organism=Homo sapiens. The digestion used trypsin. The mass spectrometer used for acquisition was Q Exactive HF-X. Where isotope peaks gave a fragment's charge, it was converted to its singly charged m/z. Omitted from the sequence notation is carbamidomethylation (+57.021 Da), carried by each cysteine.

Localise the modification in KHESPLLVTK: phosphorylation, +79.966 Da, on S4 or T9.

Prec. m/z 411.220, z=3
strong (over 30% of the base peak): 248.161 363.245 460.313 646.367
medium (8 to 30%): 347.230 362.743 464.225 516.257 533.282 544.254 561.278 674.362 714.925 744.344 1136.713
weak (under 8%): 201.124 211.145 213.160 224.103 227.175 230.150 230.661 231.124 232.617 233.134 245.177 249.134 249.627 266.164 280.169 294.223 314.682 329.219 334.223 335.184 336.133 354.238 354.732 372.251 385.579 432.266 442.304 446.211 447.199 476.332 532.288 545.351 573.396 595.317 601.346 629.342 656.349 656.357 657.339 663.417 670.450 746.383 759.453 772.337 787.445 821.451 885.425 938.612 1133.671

For y2 at 248.161, y3 at 347.230 and y4 at 460.313, S4 gives a match and placement on T9 gives none. S4 carries the modification: KHES[Phospho]PLLVTK.

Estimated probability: 0.99
Peak labels:
y2	248.161
y3	347.230
y4	460.313
y4^2	230.661
y5	573.396
y6	670.450
b2	266.164
b6	772.337
b7	885.425
y2-18	230.150
y3-18	329.219
y4-18	442.304
b2-17	249.134
b4-98	464.225
b4-98^2	232.617
b5-98	561.278
b6-98	674.362
b7-98	787.445
a6	744.344